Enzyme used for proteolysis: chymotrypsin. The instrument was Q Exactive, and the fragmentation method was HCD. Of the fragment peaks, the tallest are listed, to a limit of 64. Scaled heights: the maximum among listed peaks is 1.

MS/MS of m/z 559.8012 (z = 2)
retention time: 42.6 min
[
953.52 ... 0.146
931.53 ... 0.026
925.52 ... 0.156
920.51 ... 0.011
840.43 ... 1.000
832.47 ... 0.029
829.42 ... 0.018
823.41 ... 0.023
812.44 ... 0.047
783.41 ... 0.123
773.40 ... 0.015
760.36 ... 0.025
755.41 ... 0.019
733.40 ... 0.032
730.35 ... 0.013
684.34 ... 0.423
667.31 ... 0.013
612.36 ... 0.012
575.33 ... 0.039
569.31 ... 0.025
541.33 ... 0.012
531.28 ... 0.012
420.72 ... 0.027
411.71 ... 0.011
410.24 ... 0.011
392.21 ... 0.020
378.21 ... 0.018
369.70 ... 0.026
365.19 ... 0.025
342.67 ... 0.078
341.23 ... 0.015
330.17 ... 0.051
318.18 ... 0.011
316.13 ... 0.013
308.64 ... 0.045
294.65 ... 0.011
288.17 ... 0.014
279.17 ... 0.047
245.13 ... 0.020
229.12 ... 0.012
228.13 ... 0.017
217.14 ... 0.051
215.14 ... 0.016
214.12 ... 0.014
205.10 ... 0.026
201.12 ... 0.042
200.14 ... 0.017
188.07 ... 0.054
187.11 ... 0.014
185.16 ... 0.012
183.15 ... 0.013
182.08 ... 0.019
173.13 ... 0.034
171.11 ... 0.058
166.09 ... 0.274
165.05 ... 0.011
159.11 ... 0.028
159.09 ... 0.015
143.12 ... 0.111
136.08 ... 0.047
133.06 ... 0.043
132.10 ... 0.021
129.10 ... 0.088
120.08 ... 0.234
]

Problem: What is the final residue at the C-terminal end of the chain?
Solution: The residue is phenylalanine (F).

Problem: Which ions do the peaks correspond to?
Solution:
166.09,y1 +F
279.17,y2 +I
341.23,b3 +RLA
569.31,b6 +GGN
684.34,b7 +D
342.67,b7(2+)
783.41,b8 +V
392.21,b8(2+)
840.43,b9 +G
420.72,b9(2+)
953.52,b10 +I
318.18,y3-H2O
760.36,y8-H2O
667.31,b7-NH3
823.41,b9-NH3
411.71,b9-H2O(2+)
812.44,a9
925.52,a10
143.12,int(GI-CO)
171.11,int(GI)
120.08,immonium F

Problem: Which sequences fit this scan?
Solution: RLAGGNDVGIF
Assignment confidence: 0.99
Runners-up: -
Another precursor seems to contribute: QAEAPHIVVGTPGRVF, 3+, precursor 559.97. Ions: y5 575.33, y7 733.40, y8 832.47, y9 931.53